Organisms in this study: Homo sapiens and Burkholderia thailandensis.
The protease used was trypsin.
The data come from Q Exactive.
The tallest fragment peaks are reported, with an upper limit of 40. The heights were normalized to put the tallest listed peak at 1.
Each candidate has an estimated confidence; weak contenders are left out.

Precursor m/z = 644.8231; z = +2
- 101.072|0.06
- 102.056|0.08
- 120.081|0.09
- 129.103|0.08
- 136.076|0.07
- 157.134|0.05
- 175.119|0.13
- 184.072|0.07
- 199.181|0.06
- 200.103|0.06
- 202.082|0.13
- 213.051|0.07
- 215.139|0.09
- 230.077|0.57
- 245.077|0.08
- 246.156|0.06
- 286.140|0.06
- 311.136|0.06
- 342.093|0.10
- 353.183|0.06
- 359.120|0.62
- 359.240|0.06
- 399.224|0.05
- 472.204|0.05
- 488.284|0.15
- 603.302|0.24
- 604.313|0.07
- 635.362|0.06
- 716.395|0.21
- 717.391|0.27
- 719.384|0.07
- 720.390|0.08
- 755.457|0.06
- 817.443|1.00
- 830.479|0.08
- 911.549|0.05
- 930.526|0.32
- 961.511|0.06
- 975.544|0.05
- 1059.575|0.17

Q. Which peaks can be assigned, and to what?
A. y1 = 175.119, y2 = 246.156, y3 = 359.240, y4 = 488.284, y6 = 716.395, y7 = 817.443, y8 = 930.526, y9 = 1059.575, b2 = 230.077, b3 = 359.120, b4 = 472.204, b2-NH3 = 213.051, b3-NH3 = 342.093, a2 = 202.082, IT internal = 215.139, DE internal = 245.077, imm E = 102.056

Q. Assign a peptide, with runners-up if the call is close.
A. NDEITLDEIAR
Conf.: high, 99%
Close rivals: none

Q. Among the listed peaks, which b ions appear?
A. b2, b3 and b4.

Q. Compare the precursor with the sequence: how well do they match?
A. Calculation gives m/z 644.8226, hence an error of +0.8 ppm.

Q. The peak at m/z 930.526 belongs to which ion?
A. m/z 930.526 is due to y8, that is, the last 8 residues (ITLDEIAR), charge 1+.